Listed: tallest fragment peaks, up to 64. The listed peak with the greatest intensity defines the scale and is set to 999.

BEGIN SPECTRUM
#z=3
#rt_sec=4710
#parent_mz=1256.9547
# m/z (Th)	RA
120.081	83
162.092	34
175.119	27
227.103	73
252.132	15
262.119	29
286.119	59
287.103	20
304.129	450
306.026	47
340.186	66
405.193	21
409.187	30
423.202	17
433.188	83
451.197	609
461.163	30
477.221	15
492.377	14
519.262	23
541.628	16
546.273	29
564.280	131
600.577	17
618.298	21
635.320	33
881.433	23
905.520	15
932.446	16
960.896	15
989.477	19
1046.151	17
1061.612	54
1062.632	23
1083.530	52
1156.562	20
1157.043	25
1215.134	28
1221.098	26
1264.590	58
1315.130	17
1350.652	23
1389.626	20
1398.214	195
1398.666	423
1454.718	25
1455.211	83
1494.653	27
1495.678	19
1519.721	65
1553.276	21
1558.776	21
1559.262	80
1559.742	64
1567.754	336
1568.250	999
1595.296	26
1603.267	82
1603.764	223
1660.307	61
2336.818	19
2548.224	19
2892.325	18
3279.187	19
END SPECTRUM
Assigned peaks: 1568.250 y30^2 isotope; 451.197 b3; 304.129 b2; 1567.754 y30^2; 1603.764 y31^2 isotope; 564.280 b4; 120.081 F immonium; 433.188 b3-H2O; 1455.211 y28^2 isotope; 1603.267 y31^2; 1559.262 y30-NH3^2; 227.103 PE internal; 340.186 PEL internal; 1660.307 b31-H2O^2; 286.119 b2-H2O; 1264.590 y24^2; 1061.612 y10; 162.092 a1; 635.320 b5; 546.273 b4-H2O; 262.119 NF internal; 175.119 y1; 1221.098 y23^2; 1454.718 y28^2; 618.298 b5-NH3; 1558.776 y30-H2O^2; 1156.562 y22^2; 287.103 b2-NH3; 423.202 a3; 905.520 y9
Proposed peptides:
  [Acetyl]-FNFLAPELPAVSEFSTSETMGHSADRLAAAFAVSR (prob. 30%)
  another sequence or form (prob. 70%)
Measured neutral mass: 3767.842 Da

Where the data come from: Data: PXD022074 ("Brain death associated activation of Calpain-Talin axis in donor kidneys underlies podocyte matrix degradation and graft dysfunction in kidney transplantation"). Species of origin: Homo sapiens. Sample conditions: run type: fraction series; material: kidney cortex biopsy, pooled; fraction: gel slice 14. Protein digestion was performed with trypsin. Acquisition instrument: Q Exactive HF.